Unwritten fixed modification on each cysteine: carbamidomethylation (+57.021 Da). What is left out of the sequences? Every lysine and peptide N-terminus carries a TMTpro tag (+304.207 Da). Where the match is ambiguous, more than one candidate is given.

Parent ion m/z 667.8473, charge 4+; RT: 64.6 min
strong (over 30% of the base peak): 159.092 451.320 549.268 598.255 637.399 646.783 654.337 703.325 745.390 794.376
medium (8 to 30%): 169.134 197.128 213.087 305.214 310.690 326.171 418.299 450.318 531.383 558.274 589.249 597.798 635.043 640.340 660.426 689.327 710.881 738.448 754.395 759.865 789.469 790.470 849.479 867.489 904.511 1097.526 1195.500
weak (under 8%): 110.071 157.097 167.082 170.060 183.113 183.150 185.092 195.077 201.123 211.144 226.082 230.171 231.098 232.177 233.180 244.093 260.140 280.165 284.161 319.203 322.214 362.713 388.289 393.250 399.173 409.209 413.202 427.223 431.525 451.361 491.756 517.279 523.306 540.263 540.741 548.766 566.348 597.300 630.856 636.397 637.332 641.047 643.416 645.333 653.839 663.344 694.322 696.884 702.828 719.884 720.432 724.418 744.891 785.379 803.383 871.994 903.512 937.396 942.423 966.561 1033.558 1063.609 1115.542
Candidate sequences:
1. HRGS[Phospho]EEDPLLSPVETWK	99%
PTMs: phosphorylation on S4
Calculated mass: 2667.3555 Da
Protein's organism: Homo sapiens
Order taken from the database: H1-E6
Interpreted peaks: 110.071 = H immonium; 157.097 = int. SP-28; 159.092 = W immonium; 167.082 = int. SP-18; 169.134 = int. PV-28; 183.113 = int. LS-18; 183.150 = int. PL-28; 185.092 = int. SP; 197.128 = int. PV; 201.123 = int. LS; 211.144 = int. PL; 213.087 = int. DP; 231.098 = int. ET; 284.161 = int. SPV; 305.214 = intact tag; 310.690 = y2-17^2; 319.203 = y2^2; 326.171 = int. DPL; 362.713 = b4-98^2; 399.173 = b7^3; 413.202 = int. SPVE; 431.525 = b8^3; 451.320 = y1; 491.756 = b6-98^2; 523.306 = y6-18^2; 540.741 = b6^2; 549.268 = b7-98^2; 589.249 = b7-18^2; 597.798 = b8-98^2; 598.255 = b7^2; 637.399 = y2; 646.783 = b8^2; 654.337 = b9-98^2; 663.344 = precursor-18^4; 694.322 = b9-18^2; 703.325 = b9^2; 710.881 = b10-98^2; 720.432 = y3-18; 724.418 = b4-98; 738.448 = y3; 754.395 = b11-98^2; 759.865 = b10^2; 794.376 = b11-18^2; 803.383 = b11^2; 849.479 = y4-18; 867.489 = y4; 966.561 = y5; 1063.609 = y6; 1097.526 = b7-98; 1195.500 = b7

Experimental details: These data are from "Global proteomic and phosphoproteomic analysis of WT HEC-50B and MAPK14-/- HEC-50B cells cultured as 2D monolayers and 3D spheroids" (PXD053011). Sample source (organism): Homo sapiens. Recorded for this sample: strain: HEC-50B; material: cells; time: 12 days culture; extract: phosphopeptides (Fe-NTA enrichment); mixed conditions: wild type and MAPK14 knockout, 2D monolayer and 3D spheroid; fraction: 1. Proteins were subjected to digestion with trypsin. Instrument used: Orbitrap Exploris 480. Fragmentation used: HCD.